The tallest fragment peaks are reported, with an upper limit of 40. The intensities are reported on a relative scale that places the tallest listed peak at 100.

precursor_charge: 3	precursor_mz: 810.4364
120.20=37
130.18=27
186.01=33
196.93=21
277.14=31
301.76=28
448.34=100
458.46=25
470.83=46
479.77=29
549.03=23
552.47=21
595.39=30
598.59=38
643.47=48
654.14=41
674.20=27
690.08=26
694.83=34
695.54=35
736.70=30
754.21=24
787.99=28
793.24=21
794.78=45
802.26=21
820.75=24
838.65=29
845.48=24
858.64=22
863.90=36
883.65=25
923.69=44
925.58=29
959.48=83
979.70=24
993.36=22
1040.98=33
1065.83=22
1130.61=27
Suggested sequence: not identified
Precursor neutral mass: 2428.287 Da

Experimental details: Sample species: Methylorubrum extorquens PA1. The sample: strain: PA1; material: bacterial cells. Enzyme: trypsin. The fragmentation method was HCD, and the measurements were made on Orbitrap Fusion. The fragment scans are low resolution (about ±0.5 m/z).